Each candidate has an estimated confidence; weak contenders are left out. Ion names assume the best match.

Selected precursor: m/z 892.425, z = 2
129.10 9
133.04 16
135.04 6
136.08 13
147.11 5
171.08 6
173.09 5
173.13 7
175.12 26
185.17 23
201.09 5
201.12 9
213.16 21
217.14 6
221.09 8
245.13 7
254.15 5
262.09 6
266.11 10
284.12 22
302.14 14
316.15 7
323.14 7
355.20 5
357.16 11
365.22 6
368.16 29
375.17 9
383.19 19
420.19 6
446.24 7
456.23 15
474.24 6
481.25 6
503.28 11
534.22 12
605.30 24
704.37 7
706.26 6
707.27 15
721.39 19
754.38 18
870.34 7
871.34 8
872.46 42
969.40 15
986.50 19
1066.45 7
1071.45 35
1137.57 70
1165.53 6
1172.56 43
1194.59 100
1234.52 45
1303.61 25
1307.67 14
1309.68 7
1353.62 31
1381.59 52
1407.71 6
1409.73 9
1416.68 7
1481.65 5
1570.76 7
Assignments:
ion	m/z
y1	175.12
y6	605.30
y7	704.37
y9	872.46
y10	986.50
y12	1172.56
y13	1303.61
y14	1416.68
b2	221.09
b3	368.16
b4	481.25
imm(Y)	136.08
Ranking:
#1 GYFLMGENPAVGSANTR - secure
Elemental formula: C77H118N22O25S | Monoisotopic mass: 1782.8359 Da | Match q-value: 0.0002 | Source protein: Formate dehydrogenase-O major subunit (fdoG, A0ABY3ZCY6) | Neutral mass: 1782.835 Da

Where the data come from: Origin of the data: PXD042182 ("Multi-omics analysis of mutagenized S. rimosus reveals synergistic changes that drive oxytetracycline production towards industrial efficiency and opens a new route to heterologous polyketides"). Biological source: Streptomyces rimosus subsp. rimosus. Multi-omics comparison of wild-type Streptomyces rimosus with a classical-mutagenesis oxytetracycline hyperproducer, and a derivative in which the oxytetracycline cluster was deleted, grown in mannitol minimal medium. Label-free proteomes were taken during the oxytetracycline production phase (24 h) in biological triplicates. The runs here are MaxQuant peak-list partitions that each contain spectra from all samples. Sample conditions: material: cells. Proteins were proteolysed with trypsin. Source instrument: Q Exactive HF. The software merged each recognised isotope cluster into one peak at charge 1.